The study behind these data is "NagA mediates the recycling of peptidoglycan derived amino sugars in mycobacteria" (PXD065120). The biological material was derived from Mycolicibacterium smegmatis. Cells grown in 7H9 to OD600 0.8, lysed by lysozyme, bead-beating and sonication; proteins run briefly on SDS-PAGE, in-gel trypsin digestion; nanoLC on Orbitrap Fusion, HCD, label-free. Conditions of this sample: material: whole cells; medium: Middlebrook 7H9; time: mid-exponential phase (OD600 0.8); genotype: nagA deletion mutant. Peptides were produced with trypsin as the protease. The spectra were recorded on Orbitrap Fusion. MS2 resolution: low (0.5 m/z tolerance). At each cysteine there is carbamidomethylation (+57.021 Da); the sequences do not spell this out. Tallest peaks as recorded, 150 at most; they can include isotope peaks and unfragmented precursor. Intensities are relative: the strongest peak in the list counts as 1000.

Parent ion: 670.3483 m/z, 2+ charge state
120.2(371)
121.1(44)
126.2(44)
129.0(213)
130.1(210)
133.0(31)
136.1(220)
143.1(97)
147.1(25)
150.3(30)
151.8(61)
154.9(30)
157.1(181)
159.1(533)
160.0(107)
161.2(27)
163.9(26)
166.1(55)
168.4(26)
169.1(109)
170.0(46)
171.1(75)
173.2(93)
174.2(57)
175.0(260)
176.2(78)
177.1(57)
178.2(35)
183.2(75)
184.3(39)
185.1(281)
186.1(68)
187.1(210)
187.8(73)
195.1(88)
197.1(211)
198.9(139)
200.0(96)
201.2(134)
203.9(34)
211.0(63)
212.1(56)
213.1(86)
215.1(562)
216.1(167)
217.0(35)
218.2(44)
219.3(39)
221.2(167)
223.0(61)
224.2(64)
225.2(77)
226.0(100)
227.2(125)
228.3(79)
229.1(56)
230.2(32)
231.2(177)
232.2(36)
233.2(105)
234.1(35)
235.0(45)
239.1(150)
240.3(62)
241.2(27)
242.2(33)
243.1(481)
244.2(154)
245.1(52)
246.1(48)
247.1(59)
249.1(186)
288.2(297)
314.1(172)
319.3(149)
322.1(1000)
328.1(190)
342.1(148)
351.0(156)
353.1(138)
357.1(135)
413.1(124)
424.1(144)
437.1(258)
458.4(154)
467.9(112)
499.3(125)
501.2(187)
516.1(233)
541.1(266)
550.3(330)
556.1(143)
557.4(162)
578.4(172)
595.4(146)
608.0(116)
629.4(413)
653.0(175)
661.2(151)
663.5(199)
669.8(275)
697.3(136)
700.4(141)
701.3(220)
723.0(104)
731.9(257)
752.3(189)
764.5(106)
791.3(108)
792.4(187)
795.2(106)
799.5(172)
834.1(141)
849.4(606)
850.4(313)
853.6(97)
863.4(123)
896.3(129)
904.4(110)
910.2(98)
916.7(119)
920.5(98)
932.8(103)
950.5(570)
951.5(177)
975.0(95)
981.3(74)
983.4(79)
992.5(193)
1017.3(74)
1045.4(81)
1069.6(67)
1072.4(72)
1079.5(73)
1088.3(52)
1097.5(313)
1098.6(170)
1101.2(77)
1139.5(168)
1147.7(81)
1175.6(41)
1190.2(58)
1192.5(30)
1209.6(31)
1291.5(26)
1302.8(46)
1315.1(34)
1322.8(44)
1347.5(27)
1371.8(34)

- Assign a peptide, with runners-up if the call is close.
  ELFTGELIDFR
Match probability: 99%

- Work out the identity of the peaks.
  - 120.2: imm F
- 175.0: y1
- 215.1: a2
- 225.2: b2-H2O
- 243.1: b2
- 322.1: y2
- 437.1: y3
- 550.3: y4
- 661.2: p-H2O^2+
- 663.5: y5
- 792.4: y6
- 849.4: y7
- 850.4: y7 13C
- 950.5: y8
- 951.5: y8 13C
- 1079.5: y9-H2O
- 1097.5: y9
- 1098.6: y9 13C
- 1192.5: y10-H2O

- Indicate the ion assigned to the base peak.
  m/z: 322.1 | Ion: y2 | Description: the last 2 residues (FR), charge 1+

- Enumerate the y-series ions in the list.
  y1, y2, y3, y4, y5, y6, y7, y8 and y9.

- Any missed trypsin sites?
  None.

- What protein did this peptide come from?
  Dehydrogenase (MSMEG_1794, A0QTC7), residues 144 to 154 (other genes whose proteins hold it: 1).